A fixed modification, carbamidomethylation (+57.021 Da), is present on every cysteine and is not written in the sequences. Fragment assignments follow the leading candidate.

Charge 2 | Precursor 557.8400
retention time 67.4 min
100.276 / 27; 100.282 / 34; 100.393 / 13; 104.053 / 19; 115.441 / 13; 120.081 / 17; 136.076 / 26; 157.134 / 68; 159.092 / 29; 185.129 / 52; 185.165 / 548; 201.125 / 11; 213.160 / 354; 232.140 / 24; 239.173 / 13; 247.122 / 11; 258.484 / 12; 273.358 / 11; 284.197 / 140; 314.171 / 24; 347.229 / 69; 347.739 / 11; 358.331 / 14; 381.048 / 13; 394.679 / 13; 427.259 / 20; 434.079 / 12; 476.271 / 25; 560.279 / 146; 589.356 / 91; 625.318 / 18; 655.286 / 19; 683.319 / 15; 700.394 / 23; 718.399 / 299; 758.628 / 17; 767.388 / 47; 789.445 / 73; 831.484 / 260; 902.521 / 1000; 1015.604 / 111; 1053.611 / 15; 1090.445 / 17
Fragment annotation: y3 347.229; y4 476.271; y5 589.356; y6 718.399; y7 831.484; y8 902.521; y9 1015.604; b2 213.160; b3 284.197; y6-H2O 700.394; a2 185.165; internal LA-CO 157.134; internal LA 185.129; internal SL 201.125; internal AIE 314.171; internal LAIE 427.259
Candidate sequences:
#1 VLAIELESLK - 99%
Mods: none
Elemental formula: C51H91N11O16
Theoretical neutral mass: 1113.6645 Da
Protein match: Shootin-1 (Shtn1, A0MZ67)
Residues: 160-169
Organism: Rattus norvegicus
Neutral mass: 1113.665 Da
Stretches of unproven order: S8-K10

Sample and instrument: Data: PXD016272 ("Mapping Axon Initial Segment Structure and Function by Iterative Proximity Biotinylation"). The sample was taken from Rattus norvegicus. The sample: strain: Sprague-Dawley; material: primary hippocampal neurons; extract: streptavidin pull-down of biotinylated proteins. Digest: trypsin. Fragmented by HCD.